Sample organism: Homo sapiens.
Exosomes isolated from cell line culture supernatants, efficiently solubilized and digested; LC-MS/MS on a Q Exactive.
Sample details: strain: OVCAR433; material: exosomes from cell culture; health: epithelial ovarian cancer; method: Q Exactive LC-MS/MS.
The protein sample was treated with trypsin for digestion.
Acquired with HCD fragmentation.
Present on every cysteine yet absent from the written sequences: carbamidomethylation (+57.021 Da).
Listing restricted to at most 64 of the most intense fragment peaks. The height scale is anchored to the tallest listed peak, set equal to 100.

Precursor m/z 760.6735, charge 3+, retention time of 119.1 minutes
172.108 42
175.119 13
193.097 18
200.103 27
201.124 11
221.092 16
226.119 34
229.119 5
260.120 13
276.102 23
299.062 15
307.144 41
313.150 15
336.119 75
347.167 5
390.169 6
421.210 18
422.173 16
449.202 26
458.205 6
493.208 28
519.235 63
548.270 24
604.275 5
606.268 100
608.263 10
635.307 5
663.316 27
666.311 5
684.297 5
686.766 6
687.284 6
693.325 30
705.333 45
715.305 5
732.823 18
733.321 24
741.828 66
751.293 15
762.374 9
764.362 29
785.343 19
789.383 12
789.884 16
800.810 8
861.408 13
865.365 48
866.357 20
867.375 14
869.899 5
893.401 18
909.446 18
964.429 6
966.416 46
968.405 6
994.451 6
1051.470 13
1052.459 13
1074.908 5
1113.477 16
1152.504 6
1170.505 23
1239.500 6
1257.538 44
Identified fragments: 175.119 -> y1, 193.097 -> a2, 201.124 -> int DL-CO, 221.092 -> b2, 226.119 -> int PQ, 229.119 -> int DL, 260.120 -> y4²⁺, 313.150 -> int SPQ, 336.119 -> b3, 421.210 -> a4, 449.202 -> b4, 519.235 -> y4, 548.270 -> b5, 606.268 -> y5, 684.297 -> y12-H2O²⁺, 693.325 -> b6-H2O, 705.333 -> y6, 732.823 -> y13-H2O²⁺, 733.321 -> y13-NH3²⁺, 741.828 -> y13²⁺, 785.343 -> y14²⁺, 865.365 -> y7, 964.429 -> y17-NH3²⁺, 966.416 -> y8, 1113.477 -> y9, 1152.504 -> y10-H2O, 1170.505 -> y10, 1257.538 -> y11
Top hit: GYDLVYSPQSGFTCVSPCSR (very high, 99%)
Modified residues: only the fixed ones | Elemental formula: C98H146N26O33S2 | Monoisotopic mass: 2278.9987 Da | Mass error: -0.0 ppm | Explained intensity: 62% | Bonds covered: 15 of 19 | Taxon: Homo sapiens